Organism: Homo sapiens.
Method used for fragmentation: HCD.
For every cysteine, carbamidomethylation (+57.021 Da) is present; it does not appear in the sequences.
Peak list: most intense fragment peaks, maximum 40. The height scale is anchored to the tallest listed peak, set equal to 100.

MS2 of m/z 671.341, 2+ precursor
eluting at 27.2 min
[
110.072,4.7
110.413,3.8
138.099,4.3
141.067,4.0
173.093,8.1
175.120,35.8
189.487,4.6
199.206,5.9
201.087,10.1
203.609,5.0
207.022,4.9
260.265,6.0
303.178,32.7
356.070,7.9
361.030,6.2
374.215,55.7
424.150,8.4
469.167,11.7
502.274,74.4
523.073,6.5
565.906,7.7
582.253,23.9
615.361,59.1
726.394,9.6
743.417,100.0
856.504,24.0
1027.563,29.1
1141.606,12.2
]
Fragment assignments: 175.120: y1 +R; 303.178: y2 +Q; 374.215: y3 +A; 502.274: y4 +Q; 615.361: y5 +L; 743.417: y6 +Q; 856.504: y7 +I; 1027.563: y9 +GN; 1141.606: y10 +N; 201.087: b2 +AE; 726.394: y6-NH3; 469.167: b5-NH3; 582.253: b6-NH3; 173.093: a2
Match: AENGNIQLQAQR
Estimated probability: 90%
Competing matches: nothing close
Modifications: none | Share of listed intensity explained: 86% | Protein: E3 ubiquitin-protein ligase NEDD4 (NEDD4, P46934) | Location: 650-661 | Precursor neutral mass: 1340.667 Da | Stretches of unproven order: A1-E2, G4-N5